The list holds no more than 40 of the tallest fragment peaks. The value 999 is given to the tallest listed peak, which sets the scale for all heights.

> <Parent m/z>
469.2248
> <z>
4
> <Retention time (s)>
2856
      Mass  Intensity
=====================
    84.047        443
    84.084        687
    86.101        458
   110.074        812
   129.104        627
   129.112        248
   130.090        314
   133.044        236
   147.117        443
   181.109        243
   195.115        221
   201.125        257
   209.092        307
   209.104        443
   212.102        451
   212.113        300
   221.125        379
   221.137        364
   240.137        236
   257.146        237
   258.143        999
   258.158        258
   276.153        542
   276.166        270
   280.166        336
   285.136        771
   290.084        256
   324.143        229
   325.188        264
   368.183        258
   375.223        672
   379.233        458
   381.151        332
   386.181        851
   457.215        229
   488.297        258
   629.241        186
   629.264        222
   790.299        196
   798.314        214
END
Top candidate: TFHAGDKC(cam)EEPNLVEK
Assignment confidence: 90%
PTMs: carbamidomethylation on C8
Molecular formula: C80H124N22O28S
Error: +1.3 ppm
Bond coverage: 6 of 15
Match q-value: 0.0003
Protein match: Elongation factor P (efp, P56004)
Protein's organism: Helicobacter pylori
Measured neutral mass: 1872.870 Da
Peaks accounted for: y2 (276.153); y3 (375.223); y4 (488.297); b3 (386.181); b4 (457.215); b6 (629.264); y2-18 (258.143); a2 (221.125); internal-HAGD (381.151)

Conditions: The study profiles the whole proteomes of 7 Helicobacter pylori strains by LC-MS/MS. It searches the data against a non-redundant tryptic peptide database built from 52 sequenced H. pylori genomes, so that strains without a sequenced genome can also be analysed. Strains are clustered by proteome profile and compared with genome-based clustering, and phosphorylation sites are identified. Conditions of this sample: organism: Helicobacter pylori. The sample was digested using trypsin.